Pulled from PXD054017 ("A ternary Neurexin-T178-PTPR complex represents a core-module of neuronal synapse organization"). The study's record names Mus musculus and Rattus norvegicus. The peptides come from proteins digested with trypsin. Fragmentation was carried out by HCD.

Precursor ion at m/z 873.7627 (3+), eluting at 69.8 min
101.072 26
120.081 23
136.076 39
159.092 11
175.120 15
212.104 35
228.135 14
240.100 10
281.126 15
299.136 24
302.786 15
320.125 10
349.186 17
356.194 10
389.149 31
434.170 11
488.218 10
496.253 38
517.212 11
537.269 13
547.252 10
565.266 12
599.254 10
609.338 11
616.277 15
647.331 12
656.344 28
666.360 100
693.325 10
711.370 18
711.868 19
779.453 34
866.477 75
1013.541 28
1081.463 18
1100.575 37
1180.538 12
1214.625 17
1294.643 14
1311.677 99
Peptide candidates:
1) SSYGGIQMEQVQPNSFSLGIFSSR 99%
Modified residues: none | Precursor mass error: +8.7 ppm | Intensity explained: 94% | Cleavages seen: 15 of 23 | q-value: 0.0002 | Protein match: Immunoglobulin superfamily member 3 (Igsf3, A0A8I6AJX2)
Fragment annotation: {"101.072": "imm Q", "120.081": "imm F", "136.076": "imm Y", "175.120": "y_1", "212.104": "internal PN", "228.135": "internal QV", "281.126": "internal PNS-H2O", "299.136": "internal PNS", "320.125": "b_3-H2O", "349.186": "y_3", "356.194": "internal QVQ", "389.149": "internal QME", "434.170": "b_5-H2O", "488.218": "internal MEQV", "496.253": "y_4", "517.212": "internal QMEQ", "537.269": "a_6", "547.252": "b_6-H2O", "565.266": "b_6", "609.338": "y_5", "647.331": "y_12-H2O²⁺", "656.344": "y_12²⁺", "666.360": "y_6", "693.325": "b_7", "711.370": "y_13-H2O²⁺", "711.868": "y_13-NH3²⁺", "779.453": "y_7", "866.477": "y_8", "1013.541": "y_9", "1081.463": "b_10", "1100.575": "y_10", "1180.538": "b_11", "1214.625": "y_11", "1294.643": "y_12-NH3", "1311.677": "y_12"}